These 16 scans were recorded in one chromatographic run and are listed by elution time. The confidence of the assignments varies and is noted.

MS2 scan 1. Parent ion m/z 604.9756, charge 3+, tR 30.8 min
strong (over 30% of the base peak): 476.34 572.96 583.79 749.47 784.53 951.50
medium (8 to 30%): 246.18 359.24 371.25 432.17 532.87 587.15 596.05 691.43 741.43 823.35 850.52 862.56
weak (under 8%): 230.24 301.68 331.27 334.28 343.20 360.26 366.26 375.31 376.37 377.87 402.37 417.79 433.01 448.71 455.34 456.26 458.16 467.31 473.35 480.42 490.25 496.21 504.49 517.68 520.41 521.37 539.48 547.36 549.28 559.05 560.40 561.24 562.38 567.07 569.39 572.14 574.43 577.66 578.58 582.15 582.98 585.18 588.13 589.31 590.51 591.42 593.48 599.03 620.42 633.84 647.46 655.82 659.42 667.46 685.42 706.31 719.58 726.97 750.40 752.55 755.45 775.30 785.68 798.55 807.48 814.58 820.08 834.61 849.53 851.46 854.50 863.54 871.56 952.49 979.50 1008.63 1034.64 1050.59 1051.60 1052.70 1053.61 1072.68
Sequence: (tmt)-AATM(ox)EIPIHGN(deam)GEAR
Posterior probability: 0.98
Alternatives: none in contention
Theoretical neutral mass: 1811.9039 Da
Fragment matches:
y9	951.50
b5	749.47
y9++	476.34
b13++	784.53
b6	862.56
y10++	532.87
y4	432.17
y7++	371.25
y7	741.43
y2	246.18
b11++	691.43
y3	375.31
b8	1072.68
b4	620.42
y9 M+1	952.49
y5	547.36
y4 M+1	433.01
b3	473.35
b5 M+1	750.40
b6 M+1	863.54
y8	854.50
b3-H2O	455.34

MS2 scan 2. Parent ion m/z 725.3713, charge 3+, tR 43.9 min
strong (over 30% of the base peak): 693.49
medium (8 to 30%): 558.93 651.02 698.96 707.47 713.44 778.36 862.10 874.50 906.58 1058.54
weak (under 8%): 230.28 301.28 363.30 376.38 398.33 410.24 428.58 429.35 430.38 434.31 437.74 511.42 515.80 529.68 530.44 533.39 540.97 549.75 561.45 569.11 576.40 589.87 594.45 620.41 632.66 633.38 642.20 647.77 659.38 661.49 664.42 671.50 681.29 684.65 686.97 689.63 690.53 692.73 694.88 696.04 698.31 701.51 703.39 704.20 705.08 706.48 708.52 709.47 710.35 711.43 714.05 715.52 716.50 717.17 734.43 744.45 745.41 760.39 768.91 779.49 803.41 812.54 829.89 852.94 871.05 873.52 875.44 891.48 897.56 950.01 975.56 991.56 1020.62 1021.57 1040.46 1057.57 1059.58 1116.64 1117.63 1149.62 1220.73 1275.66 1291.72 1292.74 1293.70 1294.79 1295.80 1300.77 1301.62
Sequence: (tmt)-ANN(deam)SQEPSPQLASSVASTR
Posterior probability: 0.55
Alternatives: (tmt)-AN(deam)NSQEPSPQLASSVASTR (prob. 0.40)
Localization is not certain.
Fragment matches, taking the likeliest candidate:
y13++	651.02
b6	874.50
y11++	558.93
b11++	698.96
b16++	906.58
y7	707.47
b15-H2O++	862.10
b8	1058.54
y8 or b13++	778.36
y4	434.31
y9-H2O	873.52
y3	363.30
b12++	734.43
y6	620.41
y5	533.39
b5	745.41
y11	1116.64
y7 M+1	708.52
y13	1300.77
b6 M+1	875.44
y14++	715.52
b15++	871.05
b14-H2O++	812.54
y13 M+1	1301.62
b8 M+1	1059.58
y11 M+1	1117.63

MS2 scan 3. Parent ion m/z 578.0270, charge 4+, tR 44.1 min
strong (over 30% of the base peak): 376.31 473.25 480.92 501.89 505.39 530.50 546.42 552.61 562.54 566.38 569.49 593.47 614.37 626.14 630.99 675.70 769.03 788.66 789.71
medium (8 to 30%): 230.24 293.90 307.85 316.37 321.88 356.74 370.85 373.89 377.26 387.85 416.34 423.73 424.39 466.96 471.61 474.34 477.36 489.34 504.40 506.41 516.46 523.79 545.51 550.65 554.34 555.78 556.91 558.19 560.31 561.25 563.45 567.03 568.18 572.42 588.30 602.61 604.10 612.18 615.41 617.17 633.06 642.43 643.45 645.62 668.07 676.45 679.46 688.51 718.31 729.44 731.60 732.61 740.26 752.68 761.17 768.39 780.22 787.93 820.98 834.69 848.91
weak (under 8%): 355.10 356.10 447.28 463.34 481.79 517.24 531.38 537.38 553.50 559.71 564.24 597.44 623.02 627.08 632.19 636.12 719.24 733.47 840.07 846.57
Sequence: (tmt)-C(cam)SHC(cam)GEVFGAEGFHEK(tmt)
Posterior probability: 0.99
Alternatives: none in contention
Theoretical neutral mass: 2308.0771 Da
Fragment matches:
y9++	626.14
b6++	480.92
b7++	530.50
y8++	552.61
y10++	675.70
y13+++	566.38
y1	376.31
b3	614.37
y2	505.39
y4	789.71
b4++	387.85
b12++	761.17
b11++	732.61
b8++	604.10
y12++	768.39
y11++	740.26
y3	642.43
b2	477.36
b10++	668.07
b5++	416.34
b3 M+1	615.41
b3++	307.85
y2 M+1	506.41
y3 M+1	643.45
b13++	834.69
y1 M+1	377.26
y5	846.57

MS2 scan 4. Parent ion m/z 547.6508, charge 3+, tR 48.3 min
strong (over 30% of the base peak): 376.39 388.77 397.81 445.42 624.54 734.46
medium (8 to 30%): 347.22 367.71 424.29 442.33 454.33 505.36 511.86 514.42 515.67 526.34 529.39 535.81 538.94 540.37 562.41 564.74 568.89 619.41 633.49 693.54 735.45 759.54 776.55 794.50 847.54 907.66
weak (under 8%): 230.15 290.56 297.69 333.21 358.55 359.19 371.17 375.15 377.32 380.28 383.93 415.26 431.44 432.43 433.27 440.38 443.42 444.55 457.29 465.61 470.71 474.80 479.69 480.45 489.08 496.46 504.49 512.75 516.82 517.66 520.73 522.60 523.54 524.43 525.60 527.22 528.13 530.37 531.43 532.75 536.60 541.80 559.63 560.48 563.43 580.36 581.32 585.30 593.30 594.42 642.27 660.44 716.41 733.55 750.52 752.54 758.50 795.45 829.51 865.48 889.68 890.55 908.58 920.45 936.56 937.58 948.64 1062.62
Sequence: (tmt)-HINVTIN(deam)GGEK(tmt)
Posterior probability: 0.99
Alternatives: none in contention
Theoretical neutral mass: 1639.9299 Da
Fragment matches:
y5	734.46
b6-H2O++	445.42
b5-H2O++	388.77
y1	376.39
b5++	397.81
b10-H2O++	624.54
y6++	424.29
y3	562.41
y5++	367.71
b10++	633.49
b8++	540.37
b5	794.50
b6++	454.33
b7++	511.86
b6	907.66
b4++	347.22
y2	505.36
y4	619.41
b4	693.54
y6	847.54
b9++	568.89
y5 M+1	735.45
b5-H2O	776.55
y7++	474.80
y7	948.64
y1 M+1	377.32
b5 M+1	795.45
y3 M+1	563.43
b6 M+1	908.58

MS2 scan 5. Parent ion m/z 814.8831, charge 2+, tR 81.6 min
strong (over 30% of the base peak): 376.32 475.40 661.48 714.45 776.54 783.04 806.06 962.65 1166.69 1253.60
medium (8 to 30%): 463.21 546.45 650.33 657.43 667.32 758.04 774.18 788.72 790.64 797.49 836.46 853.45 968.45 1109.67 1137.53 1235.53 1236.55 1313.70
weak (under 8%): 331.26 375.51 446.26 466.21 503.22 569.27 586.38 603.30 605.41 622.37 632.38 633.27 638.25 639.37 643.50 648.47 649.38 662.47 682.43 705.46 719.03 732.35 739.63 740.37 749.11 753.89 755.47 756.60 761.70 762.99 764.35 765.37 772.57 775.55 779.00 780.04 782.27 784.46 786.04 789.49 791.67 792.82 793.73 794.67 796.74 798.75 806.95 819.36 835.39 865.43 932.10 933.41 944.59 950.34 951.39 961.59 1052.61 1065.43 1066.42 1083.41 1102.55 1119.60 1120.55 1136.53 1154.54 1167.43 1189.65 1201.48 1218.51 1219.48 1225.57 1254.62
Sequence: NSNM(ox)GFWDDAVK(tmt)
Posterior probability: 0.99
Alternatives: none in contention
Theoretical neutral mass: 1627.7503 Da
Fragment matches:
y6	962.65
y1	376.32
y5	776.54
y8	1166.69
y10++	714.45
y2	475.40
y4	661.48
precursor-H2O++	806.06
b11	1253.60
y3	546.45
b11-NH3	1236.55
y9++	657.43
b6	667.32
b6-NH3	650.33
y7	1109.67
y9	1313.70
b8	968.45
y11++	758.04
b7-NH3	836.46
b4	463.21
b10-NH3	1137.53
b11-H2O	1235.53
b7	853.45
b9	1083.41
b6-H2O	649.38
b10	1154.54
b10-H2O	1136.53
b7-H2O	835.39
b8-NH3	951.39
b11 M+1	1254.62
b9-H2O	1065.43
b5-NH3	503.22
y6-H2O	944.59
y4 M+1	662.47
y4-H2O	643.50
b4-NH3	446.26
a6	639.37
b8-H2O	950.34
a11	1225.57

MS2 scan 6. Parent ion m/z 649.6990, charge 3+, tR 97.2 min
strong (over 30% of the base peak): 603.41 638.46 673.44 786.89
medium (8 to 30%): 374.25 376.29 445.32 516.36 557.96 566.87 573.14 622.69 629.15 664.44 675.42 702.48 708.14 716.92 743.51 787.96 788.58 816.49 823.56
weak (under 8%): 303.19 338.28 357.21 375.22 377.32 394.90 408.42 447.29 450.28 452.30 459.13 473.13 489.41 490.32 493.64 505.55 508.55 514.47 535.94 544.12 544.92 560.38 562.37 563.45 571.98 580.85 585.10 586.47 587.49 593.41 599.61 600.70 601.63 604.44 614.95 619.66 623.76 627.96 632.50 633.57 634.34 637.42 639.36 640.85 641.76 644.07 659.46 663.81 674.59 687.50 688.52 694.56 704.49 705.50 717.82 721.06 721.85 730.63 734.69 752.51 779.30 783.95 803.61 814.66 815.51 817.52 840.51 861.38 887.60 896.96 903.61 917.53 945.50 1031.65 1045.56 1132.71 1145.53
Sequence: (tmt)-TQQQ(deam)VEAEVTNIK(tmt)
Posterior probability: 0.70
Alternatives: (tmt)-TQQ(deam)QVEAEVTNIK(tmt) (prob. 0.20); (tmt)-TQ(deam)QQVEAEVTNIK(tmt) (prob. 0.05)
Localization is not certain.
Fragment matches, taking the likeliest candidate:
b12++	786.89
y3	603.41
y8++	566.87
y1	376.29
b9++	622.69
b8++	573.14
y8-H2O++	557.96
y2	489.41
y4	704.49
y3 M+1	604.44
y1 M+1	377.32
a1	303.19
b5	815.51
y2 M+1	490.32
b2	459.13

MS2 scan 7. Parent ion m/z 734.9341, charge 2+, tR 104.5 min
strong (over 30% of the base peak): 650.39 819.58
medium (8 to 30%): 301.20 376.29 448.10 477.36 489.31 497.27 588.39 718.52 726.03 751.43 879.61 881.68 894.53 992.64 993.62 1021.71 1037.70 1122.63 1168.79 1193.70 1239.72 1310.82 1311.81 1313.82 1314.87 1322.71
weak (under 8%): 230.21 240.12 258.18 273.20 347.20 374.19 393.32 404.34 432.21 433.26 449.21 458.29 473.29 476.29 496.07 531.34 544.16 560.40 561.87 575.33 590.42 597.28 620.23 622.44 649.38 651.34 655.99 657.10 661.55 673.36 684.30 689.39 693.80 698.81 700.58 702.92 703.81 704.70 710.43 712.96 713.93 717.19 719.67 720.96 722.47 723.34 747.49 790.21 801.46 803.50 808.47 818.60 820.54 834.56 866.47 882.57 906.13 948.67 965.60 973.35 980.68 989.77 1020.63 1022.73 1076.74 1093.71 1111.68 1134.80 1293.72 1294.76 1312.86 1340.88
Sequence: (tmt)-AMGVYGALTK(tmt)
Posterior probability: 0.99
Alternatives: none in contention
Theoretical neutral mass: 1467.8525 Da
Fragment matches:
y6	881.68
b4	588.39
precursor-H2O++	726.03
y5	718.52
y8	1037.70
y9	1168.79
y2	477.36
b8	992.64
b3	489.31
b5	751.43
b7	879.61
b1	301.20
y1	376.29
y3	590.42
a4	560.40
y8-NH3	1020.63
b9	1093.71
b6	808.47
y4	661.55
b2	432.21
y7	980.68
a2	404.34
y5 M+1	719.67
a1	273.20
y6 M+1	882.57
b2 M+1	433.26

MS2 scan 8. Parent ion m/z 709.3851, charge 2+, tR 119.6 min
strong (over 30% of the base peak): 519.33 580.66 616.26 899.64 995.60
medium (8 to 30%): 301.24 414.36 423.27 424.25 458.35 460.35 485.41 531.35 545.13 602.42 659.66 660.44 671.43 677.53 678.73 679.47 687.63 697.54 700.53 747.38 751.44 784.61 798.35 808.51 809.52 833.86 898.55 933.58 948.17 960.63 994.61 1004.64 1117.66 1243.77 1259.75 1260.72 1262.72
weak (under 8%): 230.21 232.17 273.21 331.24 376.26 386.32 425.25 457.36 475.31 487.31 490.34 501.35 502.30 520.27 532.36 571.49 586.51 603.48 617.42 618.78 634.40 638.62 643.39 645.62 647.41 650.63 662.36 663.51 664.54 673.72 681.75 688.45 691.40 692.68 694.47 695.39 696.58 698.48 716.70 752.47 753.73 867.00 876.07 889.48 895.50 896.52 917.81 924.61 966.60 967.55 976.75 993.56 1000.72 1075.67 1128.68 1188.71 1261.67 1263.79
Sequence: (tmt)-ALAWLDTQDR
Posterior probability: 0.99
Alternatives: none in contention
Theoretical neutral mass: 1416.7564 Da
Fragment matches:
b6	899.64
y4	519.33
b9	1243.77
b3	485.41
precursor-H2O++	700.53
y8	1004.64
b4	671.43
y7	933.58
b2	414.36
b5	784.61
y9	1117.66
b1	301.24
y6	747.38
y7-H2O++	458.35
y5	634.40
b7	1000.72
b8	1128.68
a2	386.32
y4-H2O	501.35
y4 M+1	520.27
a3	457.36

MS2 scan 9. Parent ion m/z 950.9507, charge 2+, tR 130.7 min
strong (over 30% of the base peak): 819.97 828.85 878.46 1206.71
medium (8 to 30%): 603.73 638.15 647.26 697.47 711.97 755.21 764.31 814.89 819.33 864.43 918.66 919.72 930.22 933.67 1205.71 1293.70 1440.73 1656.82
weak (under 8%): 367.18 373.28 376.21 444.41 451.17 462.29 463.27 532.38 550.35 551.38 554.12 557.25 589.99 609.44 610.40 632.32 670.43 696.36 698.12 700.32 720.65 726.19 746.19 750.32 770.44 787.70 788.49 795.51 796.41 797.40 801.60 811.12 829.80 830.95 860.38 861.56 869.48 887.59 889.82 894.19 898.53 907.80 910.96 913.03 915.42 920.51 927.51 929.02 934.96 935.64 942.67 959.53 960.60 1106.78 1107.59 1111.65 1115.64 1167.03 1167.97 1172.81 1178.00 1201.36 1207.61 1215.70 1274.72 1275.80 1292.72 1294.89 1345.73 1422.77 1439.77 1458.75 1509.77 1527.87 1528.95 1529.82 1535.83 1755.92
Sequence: (tmt)-HGFESGDFVSFSEVQ
Posterior probability: 0.99
Alternatives: none in contention
Theoretical neutral mass: 1899.8842 Da
Fragment matches:
b13++	828.85
b9	1205.71
b12++	764.31
b10++	647.26
b9++	603.73
b13-H2O++	819.33
b11	1439.77
y6	696.36
b7	959.53
b7 M+1	960.60
b10	1292.72
b10-H2O M+1	1275.80
b10-H2O	1274.72
b4	700.32
y4	462.29
b1	367.18
y5	609.44
y7	795.51

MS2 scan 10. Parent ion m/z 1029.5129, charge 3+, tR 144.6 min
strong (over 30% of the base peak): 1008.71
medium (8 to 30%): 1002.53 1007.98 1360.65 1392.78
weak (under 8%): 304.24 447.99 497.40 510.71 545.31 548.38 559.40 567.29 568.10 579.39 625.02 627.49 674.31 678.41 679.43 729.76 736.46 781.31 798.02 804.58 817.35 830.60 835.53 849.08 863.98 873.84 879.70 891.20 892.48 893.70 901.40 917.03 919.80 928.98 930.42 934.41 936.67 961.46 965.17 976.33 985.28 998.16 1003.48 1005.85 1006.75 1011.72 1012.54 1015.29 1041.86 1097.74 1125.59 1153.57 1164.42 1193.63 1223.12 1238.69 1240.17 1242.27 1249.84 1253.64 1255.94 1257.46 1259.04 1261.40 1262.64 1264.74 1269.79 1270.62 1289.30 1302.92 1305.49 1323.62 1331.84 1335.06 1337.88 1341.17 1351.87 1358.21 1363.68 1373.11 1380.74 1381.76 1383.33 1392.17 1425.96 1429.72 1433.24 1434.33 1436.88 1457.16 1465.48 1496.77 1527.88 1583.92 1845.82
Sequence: (tmt)-LMAAM(ox)EIFTAQQQEDIK(tmt)DEDER with an M+1 precursor
Posterior probability: 0.65
Alternatives: (tmt)-LM(ox)AAMEIFTAQQQEDIK(tmt)DEDER with an M+1 precursor (prob. 0.05)
Localization is not certain.
Fragment matches, taking the likeliest candidate:
y9-NH3	1360.65
y6-H2O	1002.53
y13++	917.03
y4	548.38
y2	304.24
y16++	1097.74

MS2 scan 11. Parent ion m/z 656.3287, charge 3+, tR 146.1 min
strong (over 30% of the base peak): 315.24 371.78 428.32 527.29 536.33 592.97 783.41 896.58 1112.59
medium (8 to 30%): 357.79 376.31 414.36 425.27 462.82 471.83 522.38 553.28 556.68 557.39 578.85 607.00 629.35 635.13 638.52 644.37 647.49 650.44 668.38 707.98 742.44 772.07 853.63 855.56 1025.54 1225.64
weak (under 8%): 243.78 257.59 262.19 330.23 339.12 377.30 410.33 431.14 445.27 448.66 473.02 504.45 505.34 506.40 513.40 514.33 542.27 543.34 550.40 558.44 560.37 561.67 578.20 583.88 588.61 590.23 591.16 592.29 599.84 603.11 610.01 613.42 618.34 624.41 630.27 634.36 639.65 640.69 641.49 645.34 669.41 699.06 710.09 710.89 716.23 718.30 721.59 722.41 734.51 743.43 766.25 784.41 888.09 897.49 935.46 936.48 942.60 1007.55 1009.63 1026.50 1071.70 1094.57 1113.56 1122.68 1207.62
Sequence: (tmt)-FHDLLSQ(deam)LDDQYSR
Posterior probability: 0.99
Alternatives: none in contention
Theoretical neutral mass: 1965.9635 Da
Fragment matches:
b7++	536.33
y6	783.41
b8++	592.97
b4++	371.78
b7-H2O++	527.29
y7	896.58
b5++	428.32
y9	1112.59
b3++	315.24
b11++	772.07
b5	855.56
b4	742.44
b6++	471.83
y5	668.38
y8	1025.54
b10++	707.98
b3	629.35
b12++	853.63
y4	553.28
y3	425.27
y10	1225.64
y9++	556.68
y10++	613.42
y6 M+1	784.41
b2	514.33
y2	262.19
y7 M+1	897.49
y8++	513.40
b7	1071.70
b6	942.60
y5 M+1	669.41
b3 M+1	630.27
y9 M+1	1113.56
b4 M+1	743.43
y8 M+1	1026.50

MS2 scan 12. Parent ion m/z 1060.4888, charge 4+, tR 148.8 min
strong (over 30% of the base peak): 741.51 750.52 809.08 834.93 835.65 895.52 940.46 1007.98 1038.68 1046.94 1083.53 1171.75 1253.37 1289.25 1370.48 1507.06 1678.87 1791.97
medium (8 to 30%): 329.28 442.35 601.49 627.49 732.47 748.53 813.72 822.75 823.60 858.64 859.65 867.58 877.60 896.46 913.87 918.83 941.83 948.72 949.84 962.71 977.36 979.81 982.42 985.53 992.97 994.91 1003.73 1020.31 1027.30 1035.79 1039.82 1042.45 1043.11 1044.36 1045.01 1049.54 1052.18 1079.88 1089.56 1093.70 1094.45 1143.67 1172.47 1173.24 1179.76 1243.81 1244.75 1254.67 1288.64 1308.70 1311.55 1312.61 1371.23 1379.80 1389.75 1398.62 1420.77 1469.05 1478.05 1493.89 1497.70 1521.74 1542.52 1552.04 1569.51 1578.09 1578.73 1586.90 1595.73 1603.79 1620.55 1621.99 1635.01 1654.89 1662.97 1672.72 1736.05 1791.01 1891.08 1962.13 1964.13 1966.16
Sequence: (tmt)-GAPPPGEPGLSHSGSEQPEQTGLLMGGASGGARGGSGGFGDEC(cam)
Posterior probability: 0.15
Alternatives: (tmt)-SC(cam)SC(cam)C(cam)LC(cam)PARPRFAPGVTIEED(-h2o)NC(cam)C(cam)GC(cam)NAIAIRR (prob. 0.10); (tmt)-S(-h2o)C(cam)SC(cam)C(cam)LC(cam)PARPRFAPGVTIEEDNC(cam)C(cam)GC(cam)NAIAIRR (prob. 0.05)
Fragment matches, taking the likeliest candidate:
b7	835.65
y15	1370.48
b11-H2O	1171.75
y33+++	1046.94
y7	741.51
b30++	1507.06
b26++	1371.23
y33++	1569.51
y5	627.49
y22++	985.53

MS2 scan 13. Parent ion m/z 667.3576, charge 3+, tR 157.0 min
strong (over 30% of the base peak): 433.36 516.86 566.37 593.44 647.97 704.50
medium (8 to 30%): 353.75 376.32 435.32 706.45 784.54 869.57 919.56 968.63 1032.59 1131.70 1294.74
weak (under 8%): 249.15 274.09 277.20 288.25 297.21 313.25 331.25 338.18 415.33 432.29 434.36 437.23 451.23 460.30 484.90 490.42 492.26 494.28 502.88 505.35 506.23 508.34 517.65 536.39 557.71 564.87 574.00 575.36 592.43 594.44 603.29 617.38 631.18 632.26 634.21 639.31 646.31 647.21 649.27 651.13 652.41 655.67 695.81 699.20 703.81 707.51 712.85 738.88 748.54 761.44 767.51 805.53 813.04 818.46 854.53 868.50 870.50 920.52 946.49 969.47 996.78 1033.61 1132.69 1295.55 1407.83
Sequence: (tmt)-FDPDTNIVYLC(cam)GK(tmt)
Posterior probability: 0.99
Alternatives: none in contention
Theoretical neutral mass: 1999.0490 Da
Fragment matches:
b10++ or b4	704.50
b9++	647.97
y3	593.44
b8++	566.37
y2	433.36
b7++	516.86
b8	1131.70
y5	869.57
y4	706.45
b11++	784.54
y1	376.32
y5++	435.32
b7	1032.59
b6	919.56
y6	968.63
b9	1294.74
y4++	353.75
y6++	484.90
y3++	297.21
y3 M+1	594.44
b6-H2O++	451.23
b8 M+1	1132.69
b10	1407.83
b6++	460.30
y2 M+1	434.36
y5 M+1	870.50
y3-H2O	575.36
y4 M+1	707.51
b7 M+1	1033.61
b9 M+1	1295.55
b6 M+1	920.52
y6 M+1	969.47

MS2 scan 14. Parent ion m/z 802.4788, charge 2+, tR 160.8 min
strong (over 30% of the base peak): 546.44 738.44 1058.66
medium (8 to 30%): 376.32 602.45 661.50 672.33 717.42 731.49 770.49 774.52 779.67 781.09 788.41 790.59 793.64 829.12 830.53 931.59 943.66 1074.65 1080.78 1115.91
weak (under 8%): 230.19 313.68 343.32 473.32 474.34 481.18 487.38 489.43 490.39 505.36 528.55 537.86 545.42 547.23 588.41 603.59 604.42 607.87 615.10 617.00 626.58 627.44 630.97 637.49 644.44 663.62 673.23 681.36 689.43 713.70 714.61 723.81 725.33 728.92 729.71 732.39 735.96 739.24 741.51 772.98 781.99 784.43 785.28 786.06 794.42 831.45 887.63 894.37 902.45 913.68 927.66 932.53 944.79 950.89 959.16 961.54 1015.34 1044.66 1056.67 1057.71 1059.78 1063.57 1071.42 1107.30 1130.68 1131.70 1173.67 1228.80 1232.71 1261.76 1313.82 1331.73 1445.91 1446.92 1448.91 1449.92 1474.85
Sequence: (tmt)-LMNEILN(deam)GIK(tmt)
Posterior probability: 0.99
Alternatives: none in contention
Theoretical neutral mass: 1602.9421 Da
Fragment matches:
b7	1058.66
y3	546.44
b5	830.53
y4	661.50
y1	376.32
b6	943.66
b4	717.42
y5	774.52
precursor-H2O++	793.64
y9	1261.76
y2	489.43
b9	1228.80
y6	887.63
y8	1130.68
b1	343.32
y8 M+1	1131.70
b3	588.41
b2	474.34
b7 M+1	1059.78
b5 M+1	831.45
b6 M+1	944.79
a4	689.43
y4-NH3	644.44
y2 M+1	490.39

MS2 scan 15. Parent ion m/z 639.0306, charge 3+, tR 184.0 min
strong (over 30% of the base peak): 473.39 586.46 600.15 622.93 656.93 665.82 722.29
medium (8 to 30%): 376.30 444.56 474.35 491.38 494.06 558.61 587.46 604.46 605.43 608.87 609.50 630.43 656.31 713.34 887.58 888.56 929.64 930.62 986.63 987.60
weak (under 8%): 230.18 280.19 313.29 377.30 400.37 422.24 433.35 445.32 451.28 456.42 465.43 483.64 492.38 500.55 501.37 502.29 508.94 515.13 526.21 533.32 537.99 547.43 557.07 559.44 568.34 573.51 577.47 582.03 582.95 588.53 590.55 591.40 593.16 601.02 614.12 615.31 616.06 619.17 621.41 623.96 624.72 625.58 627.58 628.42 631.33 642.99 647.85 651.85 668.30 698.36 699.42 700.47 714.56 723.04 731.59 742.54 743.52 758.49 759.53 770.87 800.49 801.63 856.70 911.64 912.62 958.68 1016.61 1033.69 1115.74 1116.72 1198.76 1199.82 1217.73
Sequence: none found

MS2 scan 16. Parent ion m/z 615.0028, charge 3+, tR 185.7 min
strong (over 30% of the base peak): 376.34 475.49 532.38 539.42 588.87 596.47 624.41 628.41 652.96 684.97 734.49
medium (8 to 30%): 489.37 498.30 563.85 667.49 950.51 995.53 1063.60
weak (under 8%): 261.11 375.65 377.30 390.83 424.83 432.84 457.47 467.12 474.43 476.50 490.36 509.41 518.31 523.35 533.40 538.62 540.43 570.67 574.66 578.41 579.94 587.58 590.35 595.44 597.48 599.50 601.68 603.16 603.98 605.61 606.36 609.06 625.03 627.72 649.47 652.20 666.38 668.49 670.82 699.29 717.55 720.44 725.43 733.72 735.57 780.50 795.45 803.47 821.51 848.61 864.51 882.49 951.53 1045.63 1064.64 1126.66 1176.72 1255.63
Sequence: (tmt)-SS(fo)AYESLMEIVK(tmt)
Posterior probability: 0.45
Alternatives: (tmt)-S(fo)SAYESLMEIVK(tmt) (prob. 0.45)
Localization is not certain.
Fragment matches, taking the likeliest candidate:
b11++	734.49
y1	376.34
b10++	684.97
y2	475.49
b9++	628.41
b8++	563.85
b7++	498.30
b7-H2O++	489.37
b7	995.53
y4	717.55
b9	1255.63
y1 M+1	377.30
y2 M+1	476.50

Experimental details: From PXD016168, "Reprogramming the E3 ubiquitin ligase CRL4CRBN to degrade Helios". Organism(s): Homo sapiens. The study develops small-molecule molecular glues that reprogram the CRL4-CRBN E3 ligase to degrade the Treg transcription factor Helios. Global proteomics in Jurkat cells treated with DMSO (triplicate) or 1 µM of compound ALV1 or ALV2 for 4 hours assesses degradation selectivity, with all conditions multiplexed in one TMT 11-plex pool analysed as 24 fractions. The sample: run type: fraction series; strain: Jurkat; material: cells; health: T-cell acute lymphoblastic leukemia cell line; time: 4 hours; tmt channels: vehicle (DMSO) x3, ALV1 1 µM, ALV2 1 µM; fraction: 17. Proteolytic enzyme: trypsin. Spectra were acquired by CID fragmentation; the instrument was Orbitrap Fusion Lumos. MS2 resolution: low (0.5 m/z tolerance).